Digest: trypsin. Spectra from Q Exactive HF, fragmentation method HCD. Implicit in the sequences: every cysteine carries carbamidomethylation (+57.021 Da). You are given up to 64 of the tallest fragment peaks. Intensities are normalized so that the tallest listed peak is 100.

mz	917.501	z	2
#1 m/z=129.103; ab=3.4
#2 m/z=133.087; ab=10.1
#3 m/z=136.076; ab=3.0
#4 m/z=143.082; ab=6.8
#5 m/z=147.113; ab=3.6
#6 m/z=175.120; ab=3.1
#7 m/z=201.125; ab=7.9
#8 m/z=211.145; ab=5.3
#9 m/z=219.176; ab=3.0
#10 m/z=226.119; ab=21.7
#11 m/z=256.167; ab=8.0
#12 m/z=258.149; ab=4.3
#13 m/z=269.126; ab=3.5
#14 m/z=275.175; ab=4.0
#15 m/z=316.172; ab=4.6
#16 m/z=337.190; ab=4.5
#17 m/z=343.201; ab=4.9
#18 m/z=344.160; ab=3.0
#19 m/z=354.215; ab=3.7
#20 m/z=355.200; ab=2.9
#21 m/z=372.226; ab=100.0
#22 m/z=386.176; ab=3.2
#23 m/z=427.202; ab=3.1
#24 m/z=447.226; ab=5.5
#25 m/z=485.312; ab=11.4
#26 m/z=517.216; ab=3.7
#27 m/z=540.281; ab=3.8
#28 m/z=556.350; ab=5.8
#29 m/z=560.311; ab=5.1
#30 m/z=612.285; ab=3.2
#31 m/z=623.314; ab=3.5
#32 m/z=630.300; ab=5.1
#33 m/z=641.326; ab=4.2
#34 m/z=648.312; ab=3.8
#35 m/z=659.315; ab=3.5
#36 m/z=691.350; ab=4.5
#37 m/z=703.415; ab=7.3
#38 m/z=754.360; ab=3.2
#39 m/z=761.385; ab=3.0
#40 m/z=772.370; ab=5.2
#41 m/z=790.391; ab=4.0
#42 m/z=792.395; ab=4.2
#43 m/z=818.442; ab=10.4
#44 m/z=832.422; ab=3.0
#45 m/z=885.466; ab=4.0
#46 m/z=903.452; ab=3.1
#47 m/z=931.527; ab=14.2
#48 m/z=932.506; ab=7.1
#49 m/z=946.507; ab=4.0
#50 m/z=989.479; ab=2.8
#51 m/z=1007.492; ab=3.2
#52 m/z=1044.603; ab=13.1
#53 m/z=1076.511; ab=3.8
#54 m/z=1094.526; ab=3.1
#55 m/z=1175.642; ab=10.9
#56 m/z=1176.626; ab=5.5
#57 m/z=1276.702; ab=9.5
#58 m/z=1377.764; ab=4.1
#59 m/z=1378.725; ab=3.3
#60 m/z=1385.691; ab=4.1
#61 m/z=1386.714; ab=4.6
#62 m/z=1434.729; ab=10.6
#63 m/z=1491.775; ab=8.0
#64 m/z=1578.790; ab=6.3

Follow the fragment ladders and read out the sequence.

Since the precursor at m/z 917.501 has charge 2+, its neutral mass is 1832.987 Da.

From a start of water plus a proton (19.018), the y ions read from the C-terminal end:
y1 147.113: +128.095 = K
y2 275.175: +128.062 = Q
y3 372.226: +97.051 = P
y4 485.312: +113.086 = L/I
y5 556.350: +71.038 = A
y6 703.415: +147.065 = F
y7 818.442: +115.027 = D
y8 931.527: +113.085 = L/I
y9 1044.603: +113.076 = L/I
y10 1175.642: +131.039 = M
y11 1276.702: +101.060 = T
y12 1377.764: +101.062 = T
Taking the last y ion from MH+ leaves 456.23 = a gap, not read here

b series | from N-terminus | start H+ (1.007):
b2 143.082: +142.075 = a gap consistent with A + A
b3 256.167: +113.085 = L/I
b4 343.201: +87.034 = S
b 790.391: +447.190 = a gap, not read here

Joining the ladders at b 343.201 and y 1377.764: 114.04 = a gap consistent with N, or G + G

Reading, N- to C-terminus: [gap 142.075]LS[gap 114.04]TTMLLDFALPQK (unresolved stretches are given as masses). L stands for leucine or isoleucine, which have the same mass.

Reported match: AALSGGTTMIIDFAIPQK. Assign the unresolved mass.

142.075 Da is AA, whose residues add up to 142.074.
114.04 Da is GG, whose residues add up to 114.043.
Whole peptide: calculated 1832.971 Da, measured 1832.987.

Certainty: 99%
Explained peaks: y(1) at 147.113; y(2) at 275.175; y(3) at 372.226; y(4) at 485.312; y(5) at 556.350; y(6) at 703.415; y(7) at 818.442; y(8) at 931.527; y(9) at 1044.603; y(10) at 1175.642; y(11) at 1276.702; y(12) at 1377.764; y(14) at 1491.775; y(15) at 1578.790; b(2) at 143.082; b(3) at 256.167; b(4) at 343.201; b(9) at 790.391; b(10) at 903.452; y(1)-18 at 129.103; y(2)-17 at 258.149; y(3)-18 at 354.215; y(3)-17 at 355.200; b(7)-18 at 540.281; b(8)-18 at 641.326; b(9)-18 at 772.370; b(10)-18 at 885.466; internal LS at 201.125; internal IP at 211.145; internal PQ at 226.119; internal TTMI at 447.226